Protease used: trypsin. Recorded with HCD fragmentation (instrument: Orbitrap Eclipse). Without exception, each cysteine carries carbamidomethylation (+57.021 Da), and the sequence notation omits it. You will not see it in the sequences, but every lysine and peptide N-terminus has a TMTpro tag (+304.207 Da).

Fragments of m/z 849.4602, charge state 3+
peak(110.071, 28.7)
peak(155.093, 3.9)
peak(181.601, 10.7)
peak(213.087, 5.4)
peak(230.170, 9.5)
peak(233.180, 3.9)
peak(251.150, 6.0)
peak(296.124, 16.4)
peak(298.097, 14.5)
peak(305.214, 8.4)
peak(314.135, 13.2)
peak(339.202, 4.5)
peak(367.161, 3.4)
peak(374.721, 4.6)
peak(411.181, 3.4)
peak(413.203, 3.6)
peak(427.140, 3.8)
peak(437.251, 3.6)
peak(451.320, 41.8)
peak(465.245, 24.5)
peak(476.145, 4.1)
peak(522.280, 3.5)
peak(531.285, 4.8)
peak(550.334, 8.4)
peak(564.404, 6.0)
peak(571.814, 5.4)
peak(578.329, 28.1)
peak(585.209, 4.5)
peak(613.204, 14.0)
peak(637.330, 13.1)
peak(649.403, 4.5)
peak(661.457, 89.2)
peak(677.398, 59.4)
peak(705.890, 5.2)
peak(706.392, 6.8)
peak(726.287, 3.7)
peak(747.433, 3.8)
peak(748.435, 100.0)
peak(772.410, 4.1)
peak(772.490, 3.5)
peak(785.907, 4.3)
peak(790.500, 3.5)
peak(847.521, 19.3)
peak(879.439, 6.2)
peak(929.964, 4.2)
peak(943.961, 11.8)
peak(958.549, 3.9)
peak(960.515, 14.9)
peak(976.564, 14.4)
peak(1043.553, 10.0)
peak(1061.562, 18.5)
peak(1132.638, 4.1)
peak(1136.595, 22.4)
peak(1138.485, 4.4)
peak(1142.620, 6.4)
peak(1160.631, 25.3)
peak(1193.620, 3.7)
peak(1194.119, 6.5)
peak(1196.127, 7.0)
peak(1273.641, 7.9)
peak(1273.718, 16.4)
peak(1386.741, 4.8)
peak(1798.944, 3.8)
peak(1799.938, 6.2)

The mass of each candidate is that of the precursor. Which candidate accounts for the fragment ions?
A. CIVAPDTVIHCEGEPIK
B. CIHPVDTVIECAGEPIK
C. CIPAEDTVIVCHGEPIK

Pick A, CIVAPDTVIHCEGEPIK. Counting the matched b and y ions gives 20 for A, 7 for B and 7 for C.

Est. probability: 99%
Fragment ions:
y1	451.320
y2	564.404
y3	661.457
y4	790.500
y5	847.521
y6	976.564
y7	1136.595
y8++	637.330
y9	1386.741
y13	1798.944
b1	465.245
b2	578.329
b3	677.398
b4	748.435
b6	960.515
b7	1061.562
b8	1160.631
b9	1273.718
b10++	705.890
b11++	785.907
y4-H2O	772.490
y6-H2O	958.549
b7-H2O	1043.553
b8-H2O	1142.620
a1	437.251
a2	550.334
a3	649.403
a8	1132.638
internal PD	213.087
internal IH	251.150
internal PDT-H2O	296.124
internal HC	298.097
internal PDT	314.135
internal IHC	411.181
internal PDTV	413.203
internal HCE	427.140
internal CEGE	476.145
imm H	110.071
cleaved tag	305.214
b10++ isotope	706.392
y13 isotope	1799.938